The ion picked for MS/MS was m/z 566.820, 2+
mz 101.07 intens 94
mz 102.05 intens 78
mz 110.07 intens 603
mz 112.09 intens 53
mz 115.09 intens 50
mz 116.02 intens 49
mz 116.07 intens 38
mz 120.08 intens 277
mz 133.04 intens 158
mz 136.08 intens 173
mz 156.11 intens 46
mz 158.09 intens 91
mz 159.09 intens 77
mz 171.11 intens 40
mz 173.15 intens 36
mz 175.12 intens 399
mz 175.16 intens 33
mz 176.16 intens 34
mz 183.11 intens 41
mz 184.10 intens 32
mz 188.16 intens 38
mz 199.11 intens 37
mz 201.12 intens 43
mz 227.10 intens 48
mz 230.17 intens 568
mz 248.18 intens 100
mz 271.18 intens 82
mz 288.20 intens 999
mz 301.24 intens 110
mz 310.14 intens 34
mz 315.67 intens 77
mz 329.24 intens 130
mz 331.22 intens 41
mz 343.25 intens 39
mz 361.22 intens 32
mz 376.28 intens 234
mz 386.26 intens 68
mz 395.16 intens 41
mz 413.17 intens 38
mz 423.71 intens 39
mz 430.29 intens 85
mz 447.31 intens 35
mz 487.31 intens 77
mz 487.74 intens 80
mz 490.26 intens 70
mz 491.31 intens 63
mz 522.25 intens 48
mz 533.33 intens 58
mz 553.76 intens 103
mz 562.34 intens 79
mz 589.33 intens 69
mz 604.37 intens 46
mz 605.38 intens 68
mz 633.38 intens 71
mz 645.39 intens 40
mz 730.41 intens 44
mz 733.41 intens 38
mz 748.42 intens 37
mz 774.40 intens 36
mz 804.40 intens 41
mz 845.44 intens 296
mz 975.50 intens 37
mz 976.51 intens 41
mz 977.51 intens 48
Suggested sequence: (+229.16)-VTGWGN(+0.98)LR 99%
PTMs: a TMT 6/10/11-plex tag on the N-terminus and deamidation on N6
Calculated mass: 1131.6239 Da
Cleavages seen: 6 of 7
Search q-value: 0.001
Protein match: Prothrombin (F2, A0A8C0SEK6)
Protein's organism: Canis lupus
Precursor neutral mass: 1131.625 Da
Residues whose order the peaks leave open: W4-G5
Annotation:
imm(R-NH3): 112.09
y1-NH3: 158.09
imm(W): 159.09
y1: 175.12
intact tag: 230.17
y2-NH3: 271.18
y2: 288.20
a1: 301.24
b1: 329.24
b2: 430.29
b3: 487.31
b5: 730.41
y7: 804.40
b6: 845.44

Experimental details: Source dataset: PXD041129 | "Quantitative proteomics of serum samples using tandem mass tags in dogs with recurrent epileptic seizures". The specimen is from Canis lupus. Experimental condition: material: serum. The digest was prepared with trypsin. Acquisition instrument: Q Exactive.